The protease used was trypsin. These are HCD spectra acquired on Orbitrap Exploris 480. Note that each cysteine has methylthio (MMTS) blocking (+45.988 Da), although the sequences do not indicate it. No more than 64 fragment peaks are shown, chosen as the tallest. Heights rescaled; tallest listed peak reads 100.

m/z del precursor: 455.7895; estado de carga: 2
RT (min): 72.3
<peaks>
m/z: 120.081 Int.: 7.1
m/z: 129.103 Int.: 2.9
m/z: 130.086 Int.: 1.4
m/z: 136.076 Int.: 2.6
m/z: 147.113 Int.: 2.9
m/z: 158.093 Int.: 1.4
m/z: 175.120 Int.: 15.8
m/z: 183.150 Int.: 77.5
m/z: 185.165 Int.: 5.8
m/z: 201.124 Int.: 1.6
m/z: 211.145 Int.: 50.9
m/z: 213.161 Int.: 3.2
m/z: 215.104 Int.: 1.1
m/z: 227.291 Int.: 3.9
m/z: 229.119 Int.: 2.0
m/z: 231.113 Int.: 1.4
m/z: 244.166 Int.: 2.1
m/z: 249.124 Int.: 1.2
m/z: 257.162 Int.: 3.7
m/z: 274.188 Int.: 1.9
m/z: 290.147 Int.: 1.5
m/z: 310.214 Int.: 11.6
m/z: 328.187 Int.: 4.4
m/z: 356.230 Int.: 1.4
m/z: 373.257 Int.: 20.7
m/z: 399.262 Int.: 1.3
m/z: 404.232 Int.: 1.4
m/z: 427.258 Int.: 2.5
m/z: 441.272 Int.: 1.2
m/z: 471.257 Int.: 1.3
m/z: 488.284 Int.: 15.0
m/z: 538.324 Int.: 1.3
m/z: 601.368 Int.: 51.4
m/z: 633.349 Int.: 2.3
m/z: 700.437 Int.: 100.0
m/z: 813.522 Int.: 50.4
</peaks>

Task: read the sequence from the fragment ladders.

The neutral mass of the precursor (m/z 455.7895, 2+) is 909.564 Da.

y-ion series, C-terminus onward, starting at 19.018 (water plus a proton):
y1 175.120: +156.102 = R
y2 274.188: +99.068 = V
y3 373.257: +99.069 = V
y4 488.284: +115.027 = D
y5 601.368: +113.084 = L/I
y6 700.437: +99.069 = V
y7 813.522: +113.085 = L/I
The whole peptide (MH+) lies 97.05 above the last y ion, matching P

b ladder, starting at 1.007 for a proton, read from the N-terminus:
b2 211.145: +210.138 = a gap that may be L/I + P (this step gives no order)
b3 310.214: +99.069 = V
b5 538.324: +228.110 = a gap that may be D + L/I, or E + V, or M + P (this step gives no order)
From the last b ion to the whole peptide (MH+ - H2O): 354.24 = an open gap

Peptide match PLVLDVVR; calc. mass 909.565 Da. The masses do not tell L from I, so that choice is not read from the ladders.

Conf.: near certain, 99%
Fragment ions: 158.093 y1-NH3, 175.120 y1, 183.150 a2, 185.165 internal-LV-CO, 201.124 internal-LD-CO, 211.145 b2, 213.161 internal-LV, 215.104 internal-DV, 229.119 internal-LD, 257.162 y2-NH3, 274.188 y2, 310.214 b3, 328.187 internal-VLD, 356.230 y3-NH3, 373.257 y3, 427.258 internal-VLDV, 441.272 internal-LVLD, 471.257 y4-NH3, 488.284 y4, 538.324 b5, 601.368 y5, 700.437 y6, 813.522 y7